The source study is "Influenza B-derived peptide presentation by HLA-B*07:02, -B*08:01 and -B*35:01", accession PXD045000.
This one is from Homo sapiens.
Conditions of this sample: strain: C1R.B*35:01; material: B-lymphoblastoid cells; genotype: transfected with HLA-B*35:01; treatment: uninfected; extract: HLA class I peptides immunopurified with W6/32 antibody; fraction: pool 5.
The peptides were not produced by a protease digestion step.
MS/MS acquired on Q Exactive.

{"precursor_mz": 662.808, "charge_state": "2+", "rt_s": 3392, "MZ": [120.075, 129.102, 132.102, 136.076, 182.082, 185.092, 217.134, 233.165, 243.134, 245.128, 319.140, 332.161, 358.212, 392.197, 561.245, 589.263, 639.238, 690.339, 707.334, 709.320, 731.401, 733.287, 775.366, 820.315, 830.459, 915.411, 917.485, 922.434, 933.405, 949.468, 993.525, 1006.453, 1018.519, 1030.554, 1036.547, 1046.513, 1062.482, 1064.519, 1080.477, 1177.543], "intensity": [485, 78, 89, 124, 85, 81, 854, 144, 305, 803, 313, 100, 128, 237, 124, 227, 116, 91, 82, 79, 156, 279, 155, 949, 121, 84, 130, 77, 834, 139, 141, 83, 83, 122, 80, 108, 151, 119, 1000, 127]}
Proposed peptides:
- FPFLSGDNQHY [99%]
Molecular formula: C62H81N15O18 | Calculated mass: 1323.5884 Da | Explained intensity: 68% | Cleavages seen: 8 of 10 | Taxon: Homo sapiens | Observed mass: 1323.601 Da | Stretches of unproven order: G6-D7, N8-Q9
Annotated peaks: y_1 at 182.082; y_2 at 319.140; y_4 at 561.245; y_6 at 733.287; y_7 at 820.315; y_8 at 933.405; y_9 at 1080.477; y_10 at 1177.543; y_10²⁺ at 589.263; b_2 at 245.128; b_3 at 392.197; b_9 at 1006.453; y_8-H2O at 915.411; y_9-H2O at 1062.482; a_2 at 217.134; internal PFL at 358.212; imm. Y at 136.076
Looks chimeric with: FPSYVDKNLEL, 2+, precursor 662.85. Ions: y_1 at 132.102; b_3 at 332.161; b_6 at 709.320; y_7 at 830.459; y_8 at 993.525